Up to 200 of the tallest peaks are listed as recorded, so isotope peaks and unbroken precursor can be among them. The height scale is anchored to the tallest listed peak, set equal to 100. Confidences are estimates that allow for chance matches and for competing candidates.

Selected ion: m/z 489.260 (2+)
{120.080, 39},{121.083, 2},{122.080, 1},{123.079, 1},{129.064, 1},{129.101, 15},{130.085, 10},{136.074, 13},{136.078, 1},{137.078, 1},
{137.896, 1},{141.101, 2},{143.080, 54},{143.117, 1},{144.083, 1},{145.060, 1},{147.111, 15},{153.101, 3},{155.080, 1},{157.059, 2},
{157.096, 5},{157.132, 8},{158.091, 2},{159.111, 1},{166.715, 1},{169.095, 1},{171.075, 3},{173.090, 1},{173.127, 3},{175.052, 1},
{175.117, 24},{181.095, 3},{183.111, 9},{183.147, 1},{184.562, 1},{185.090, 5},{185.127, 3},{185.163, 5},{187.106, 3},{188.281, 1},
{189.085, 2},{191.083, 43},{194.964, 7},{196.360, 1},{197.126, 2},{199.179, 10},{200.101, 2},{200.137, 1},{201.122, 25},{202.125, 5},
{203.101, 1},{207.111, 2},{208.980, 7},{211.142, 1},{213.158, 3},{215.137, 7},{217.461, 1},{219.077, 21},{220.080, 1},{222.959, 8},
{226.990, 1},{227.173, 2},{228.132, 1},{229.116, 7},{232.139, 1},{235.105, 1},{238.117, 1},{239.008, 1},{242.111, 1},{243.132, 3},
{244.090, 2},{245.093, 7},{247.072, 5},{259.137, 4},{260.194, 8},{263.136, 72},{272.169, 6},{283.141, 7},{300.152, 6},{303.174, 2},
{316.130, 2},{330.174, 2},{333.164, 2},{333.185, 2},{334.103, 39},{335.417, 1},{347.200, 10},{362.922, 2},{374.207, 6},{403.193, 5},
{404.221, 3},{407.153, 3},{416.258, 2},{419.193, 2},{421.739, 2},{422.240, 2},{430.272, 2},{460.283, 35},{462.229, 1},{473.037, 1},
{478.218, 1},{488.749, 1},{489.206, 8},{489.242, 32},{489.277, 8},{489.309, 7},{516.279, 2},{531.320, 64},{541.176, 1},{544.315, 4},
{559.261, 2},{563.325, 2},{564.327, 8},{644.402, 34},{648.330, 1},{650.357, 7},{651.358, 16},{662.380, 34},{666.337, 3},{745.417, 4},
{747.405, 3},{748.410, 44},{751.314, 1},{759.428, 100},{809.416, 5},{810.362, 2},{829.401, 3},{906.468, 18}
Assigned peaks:
175.117 → y1 +R
347.200 → y3 +AT
460.283 → y4 +L
531.320 → y5 +A
644.402 → y6 +I
759.428 → y7 +D
219.077 → b2 +SM
334.103 → b3 +D
158.091 → y1-NH3
259.137 → y2-NH3
330.174 → y3-NH3
191.083 → a2
300.152 → int DIA
220.080 → b2 iso1
ID: SMDIALATR
How sure: 0.90
Chemical formula: C40H72N12O14S
Calculated mass: 976.5012 Da
Matched intensity: 36%
Cleavages seen: 6 of 8
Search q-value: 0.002
Order not fixed by the main ion series: S1-M2, A7-T8

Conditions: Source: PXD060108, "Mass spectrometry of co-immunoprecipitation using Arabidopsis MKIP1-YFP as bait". The sample material stems from Arabidopsis thaliana. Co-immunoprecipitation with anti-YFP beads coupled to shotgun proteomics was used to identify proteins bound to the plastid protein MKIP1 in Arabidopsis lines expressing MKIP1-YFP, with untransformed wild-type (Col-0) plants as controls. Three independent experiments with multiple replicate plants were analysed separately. Sample conditions: strain: Col-0; extract: anti-YFP co-immunoprecipitate. The protein sample was treated with trypsin for digestion. MS used: Q Exactive. The peak lists were processed by MaxQuant, which moves fragments of known charge to their 1+ m/z.